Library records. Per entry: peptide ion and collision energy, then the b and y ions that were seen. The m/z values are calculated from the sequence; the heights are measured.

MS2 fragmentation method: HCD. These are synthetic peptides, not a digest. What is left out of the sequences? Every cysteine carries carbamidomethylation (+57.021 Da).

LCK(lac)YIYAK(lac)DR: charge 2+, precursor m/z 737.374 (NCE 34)
175.119:0.29 y1
290.146:0.05 y2
490.262:0.09 y3
561.299:0.26 y4
637.301:0.02 b4
724.362:0.76 y5
837.446:0.65 y6
1000.510:1.00 y7
1200.626:0.68 y8

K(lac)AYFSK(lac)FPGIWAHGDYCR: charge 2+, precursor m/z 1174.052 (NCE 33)
175.119:1.00 y1
272.160:0.60 b2
435.224:0.81 b3
739.835:0.73 y12++

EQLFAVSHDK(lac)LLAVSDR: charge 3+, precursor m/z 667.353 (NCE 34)
175.119:0.86 y1
258.108:0.52 b2
371.193:0.08 b3
377.178:0.37 y3
476.246:0.40 y4
547.283:1.00 y5
613.330:0.44 y10++
656.846:0.51 y11++
660.367:0.69 y6
706.381:0.21 y12++
741.899:0.53 y13++
773.452:0.47 y7
815.433:0.58 y14++
871.975:0.44 y15++
973.568:0.42 y8
1088.595:0.72 y9
1225.654:0.21 y10
1312.686:0.47 y11
1482.791:0.07 y13

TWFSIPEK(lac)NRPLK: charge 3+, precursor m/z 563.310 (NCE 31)
147.113:0.17 y1
260.197:0.02 y2
288.134:0.43 b2
314.200:0.01 y5++
357.250:0.06 y3
414.259:0.01 y6++
435.203:0.03 b3
478.780:0.01 y7++
513.351:0.03 y4
527.306:1.00 y8++
583.848:0.08 y9++
588.290:0.01 b9++
627.364:0.11 y10++
635.319:0.01 b5
666.341:0.01 b10++
700.898:0.31 y11++
827.510:0.04 y6
956.552:0.07 y7
1053.605:0.48 y8
1166.689:0.02 y9
1253.721:0.01 y10

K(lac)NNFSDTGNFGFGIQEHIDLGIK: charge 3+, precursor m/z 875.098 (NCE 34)
147.113:0.52 y1
260.197:0.26 y2
315.166:1.00 b2
317.218:0.34 y3
398.240:0.05 y7++
429.209:0.60 b3
430.302:0.67 y4
440.196:0.03 b7++
526.790:0.05 y9++
545.329:0.43 y5
576.278:0.27 b4
611.843:0.11 y11++
658.413:0.22 y6
663.310:0.04 b5
685.377:0.08 y12++
713.888:0.12 y13++
778.337:0.05 b6
787.422:0.11 y14++
795.472:0.40 y7
844.444:0.03 y15++
872.954:0.04 y16++
923.478:0.03 y17++
924.515:0.34 y8
1024.508:0.08 y19++
1050.449:0.07 b9
1052.573:0.43 y9
1098.042:0.04 y20++
1165.658:0.12 y10
1222.679:0.60 y11
1369.747:0.21 y12
1426.769:0.50 y13
1573.837:0.11 y14
1744.902:0.05 y16

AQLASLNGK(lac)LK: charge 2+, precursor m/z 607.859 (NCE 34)
147.113:0.10 y1
200.103:1.00 b2
260.197:0.09 y2
313.187:0.25 b3
384.224:0.03 b4
460.313:0.06 y3
517.334:0.15 y4
631.377:0.21 y5
744.461:0.15 y6
831.493:0.60 y7
902.531:0.68 y8
1015.615:0.65 y9

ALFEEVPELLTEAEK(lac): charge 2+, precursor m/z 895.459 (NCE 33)
185.128:0.12 b2
332.197:0.09 b3
461.239:0.06 b4
551.287:0.05 y9++
590.282:0.09 b5
649.304:0.07 y5
689.350:0.03 b6
762.388:0.04 y6
875.472:0.04 y7
1004.515:0.03 y8
1101.567:1.00 y9
1200.636:0.14 y10
1329.678:0.08 y11
1458.721:0.06 y12
1605.789:0.03 y13